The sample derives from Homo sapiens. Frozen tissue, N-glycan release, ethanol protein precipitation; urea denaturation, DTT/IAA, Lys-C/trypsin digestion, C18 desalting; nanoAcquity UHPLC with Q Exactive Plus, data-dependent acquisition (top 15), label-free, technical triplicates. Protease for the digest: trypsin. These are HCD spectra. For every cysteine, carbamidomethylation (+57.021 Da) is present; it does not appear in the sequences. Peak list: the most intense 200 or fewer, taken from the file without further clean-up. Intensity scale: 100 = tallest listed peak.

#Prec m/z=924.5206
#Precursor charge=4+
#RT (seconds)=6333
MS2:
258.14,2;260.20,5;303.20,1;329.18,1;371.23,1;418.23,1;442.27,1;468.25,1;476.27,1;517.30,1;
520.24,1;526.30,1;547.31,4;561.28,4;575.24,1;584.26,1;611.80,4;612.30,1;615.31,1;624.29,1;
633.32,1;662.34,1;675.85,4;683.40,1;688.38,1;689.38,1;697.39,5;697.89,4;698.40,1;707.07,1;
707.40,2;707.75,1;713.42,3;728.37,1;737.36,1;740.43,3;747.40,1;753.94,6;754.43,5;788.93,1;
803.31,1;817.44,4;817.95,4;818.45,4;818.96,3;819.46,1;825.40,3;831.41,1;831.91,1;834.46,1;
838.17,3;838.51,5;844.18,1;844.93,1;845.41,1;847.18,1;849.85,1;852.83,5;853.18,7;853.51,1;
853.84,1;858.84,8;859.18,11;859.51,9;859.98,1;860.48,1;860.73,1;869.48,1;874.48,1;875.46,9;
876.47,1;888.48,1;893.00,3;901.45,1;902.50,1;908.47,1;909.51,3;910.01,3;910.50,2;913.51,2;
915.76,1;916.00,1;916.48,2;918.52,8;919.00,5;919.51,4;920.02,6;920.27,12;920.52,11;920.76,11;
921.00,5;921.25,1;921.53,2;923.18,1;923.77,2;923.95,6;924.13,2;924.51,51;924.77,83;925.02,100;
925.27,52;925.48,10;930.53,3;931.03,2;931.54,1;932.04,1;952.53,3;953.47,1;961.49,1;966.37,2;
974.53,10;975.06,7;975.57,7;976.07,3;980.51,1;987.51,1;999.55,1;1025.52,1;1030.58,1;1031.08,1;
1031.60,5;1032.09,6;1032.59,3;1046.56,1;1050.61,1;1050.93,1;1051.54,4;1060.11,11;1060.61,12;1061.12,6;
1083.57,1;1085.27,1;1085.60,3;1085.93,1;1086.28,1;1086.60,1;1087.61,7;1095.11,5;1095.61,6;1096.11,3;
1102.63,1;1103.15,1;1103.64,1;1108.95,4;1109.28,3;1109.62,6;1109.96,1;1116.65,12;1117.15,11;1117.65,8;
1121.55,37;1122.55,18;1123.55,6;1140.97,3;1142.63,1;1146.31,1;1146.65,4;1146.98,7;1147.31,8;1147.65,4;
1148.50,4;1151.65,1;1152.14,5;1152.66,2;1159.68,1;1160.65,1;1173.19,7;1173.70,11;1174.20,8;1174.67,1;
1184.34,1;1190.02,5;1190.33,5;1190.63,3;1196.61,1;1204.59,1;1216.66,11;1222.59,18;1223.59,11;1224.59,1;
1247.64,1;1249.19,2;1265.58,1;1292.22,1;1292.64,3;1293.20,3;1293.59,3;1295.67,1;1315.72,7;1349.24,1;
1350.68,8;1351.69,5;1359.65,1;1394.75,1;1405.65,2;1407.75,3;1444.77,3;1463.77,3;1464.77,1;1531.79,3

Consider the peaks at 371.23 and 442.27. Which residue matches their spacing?
Taking the difference yields 71.04, in agreement with alanine (A), residue mass 71.04.

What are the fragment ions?
  260.20 y2 +LK
  476.27 y4 +SE
  547.31 y5 +A
  662.34 y6 +D
  825.40 y7 +Y
  953.47 y8 +Q
  1121.55 y10 +PA
  561.28 y10++
  1222.59 y11 +T
  611.80 y11++
  1350.68 y12 +K
  675.85 y12++
  1463.77 y13 +L
  788.93 y14++ +L
  817.44 y15++ +G
  930.53 y17++ +IL
  1030.58 y19++ +TV
  1095.11 y20++ +E
  1151.65 y21++ +L
  1085.27 y31+++
  1108.95 y32+++ +A
  1146.65 y33+++ +L
  258.14 b2 +KE
  371.23 b3 +L
  442.27 b4 +A
  713.42 b7 +SAL
  697.39 b14++
  753.94 b15++ +L
  918.52 b18++ +ETV
  975.06 b19++ +I
  1031.60 b20++ +L
  1060.11 b21++ +G
  707.07 b21+++
  1116.65 b22++ +L
  1173.19 b23++ +L
  858.84 b25+++ +KT
  1204.59 y11-H2O
  1142.63 y21-H2O++
  688.38 b14-H2O++
  859.98 b17-H2O++
  909.51 b18-H2O++
  920.02 precursor-H2O++++
  920.27 precursor-NH3++++
  329.18 internal ALSG
  575.24 internal PAQYD
  612.30 y11++ isotope
  697.89 b14++ isotope
  698.40 b14++ 2nd isotope
  707.40 b21+++ isotope
  754.43 b15++ isotope
  817.95 y15++ isotope
  818.45 y15++ 2nd isotope
  818.96 y15++ 3rd isotope
  859.18 b25+++ isotope
  859.51 b25+++ 2nd isotope
  860.48 b17-H2O++ isotope
  910.01 b18-H2O++ isotope
  920.52 precursor-NH3++++ isotope
  920.76 precursor-NH3++++ 2nd isotope
  931.03 y17++ isotope
  975.57 b19++ isotope
  976.07 b19++ 2nd isotope
  1031.08 y19++ isotope
  1060.61 b21++ isotope
  1061.12 b21++ 2nd isotope
  1085.60 y31+++ isotope
  1085.93 y31+++ 2nd isotope
  1086.28 y31+++ 3rd isotope
  1095.61 y20++ isotope
  1096.11 y20++ 2nd isotope
  1109.28 y32+++ isotope
  1109.62 y32+++ 2nd isotope
  1109.96 y32+++ 3rd isotope
  1117.15 b22++ isotope
  1117.65 b22++ 2nd isotope
  1122.55 y10 isotope
  1123.55 y10 2nd isotope
  1146.98 y33+++ isotope
  1147.31 y33+++ 2nd isotope
  1147.65 y33+++ 3rd isotope
  1173.70 b23++ isotope
  1174.20 b23++ 2nd isotope
  1223.59 y11 isotope
  1224.59 y11 2nd isotope
  1351.69 y12 isotope
  1464.77 y13 isotope

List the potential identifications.
KELASALKSALSGHLETVILGLLKTPAQYDASELK (confidence 0.99)

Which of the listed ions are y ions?
y2, y4, y5, y6, y7, y8, y10, y11, y12, y13, y14, y15, y17, y19, y20, y21, y31, y32 and y33.